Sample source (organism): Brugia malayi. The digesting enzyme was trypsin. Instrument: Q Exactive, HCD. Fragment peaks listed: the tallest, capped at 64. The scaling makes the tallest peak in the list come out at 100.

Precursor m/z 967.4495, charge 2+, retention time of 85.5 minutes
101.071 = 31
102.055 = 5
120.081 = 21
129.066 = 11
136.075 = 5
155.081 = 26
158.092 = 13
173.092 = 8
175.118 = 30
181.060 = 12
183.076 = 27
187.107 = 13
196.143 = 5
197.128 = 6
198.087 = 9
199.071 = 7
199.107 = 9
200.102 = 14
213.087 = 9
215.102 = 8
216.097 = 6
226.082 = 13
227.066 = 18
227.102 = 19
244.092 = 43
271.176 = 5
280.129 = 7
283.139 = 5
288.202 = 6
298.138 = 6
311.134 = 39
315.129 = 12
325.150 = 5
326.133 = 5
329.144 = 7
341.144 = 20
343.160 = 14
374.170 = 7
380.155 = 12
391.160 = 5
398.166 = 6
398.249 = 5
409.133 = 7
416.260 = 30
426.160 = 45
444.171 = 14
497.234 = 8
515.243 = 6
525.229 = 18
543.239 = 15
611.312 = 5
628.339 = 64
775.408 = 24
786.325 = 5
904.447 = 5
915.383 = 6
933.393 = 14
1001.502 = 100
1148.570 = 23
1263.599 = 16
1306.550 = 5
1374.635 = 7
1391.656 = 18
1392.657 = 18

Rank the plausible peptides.
- EAQDVQDFPEFPDQIR, probability 99%

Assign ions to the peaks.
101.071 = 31 imm. Q
102.055 = 5 a1+
120.081 = 21 imm. F
129.066 = 11 ?
136.075 = 5 ?
155.081 = 26 ?
158.092 = 13 y1-NH3+
173.092 = 8 a2+
175.118 = 30 y1+
181.060 = 12 ?
183.076 = 27 b2-H2O+
187.107 = 13 int DV-CO
196.143 = 5 ?
197.128 = 6 ?
198.087 = 9 ?
199.071 = 7 ?
199.107 = 9 int PE-CO
200.102 = 14 int AQ
213.087 = 9 int PD
215.102 = 8 int DV
216.097 = 6 int QD-CO
226.082 = 13 ?
227.066 = 18 ?
227.102 = 19 int PE
244.092 = 43 int QD
271.176 = 5 y2-NH3+
280.129 = 7 ?
283.139 = 5 ?
288.202 = 6 y2+
298.138 = 6 ?
311.134 = 39 b3-H2O+
315.129 = 12 int AQD
325.150 = 5 ?
326.133 = 5 ?
329.144 = 7 b3+
341.144 = 20 int PDQ
343.160 = 14 int QDV
374.170 = 7 int FPE
380.155 = 12 ?
391.160 = 5 int QDF
398.166 = 6 ?
398.249 = 5 y3-H2O+
409.133 = 7 ?
416.260 = 30 y3+
426.160 = 45 b4-H2O+
444.171 = 14 b4+
497.234 = 8 ?
515.243 = 6 a5+
525.229 = 18 b5-H2O+
543.239 = 15 b5+
611.312 = 5 y5-NH3+
628.339 = 64 y5+
775.408 = 24 y6+
786.325 = 5 b7+
904.447 = 5 y7+
915.383 = 6 b8-H2O+
933.393 = 14 b8+
1001.502 = 100 y8+
1148.570 = 23 y9+
1263.599 = 16 y10+
1306.550 = 5 b11+
1374.635 = 7 y11-NH3+
1391.656 = 18 y11+
1392.657 = 18 y11+ isotope

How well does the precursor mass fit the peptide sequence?
With a calculated m/z of 967.4500, the error comes to -0.5 ppm.

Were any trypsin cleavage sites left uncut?
Zero missed sites.

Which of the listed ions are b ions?
b3, b4, b5, b7, b8 and b11.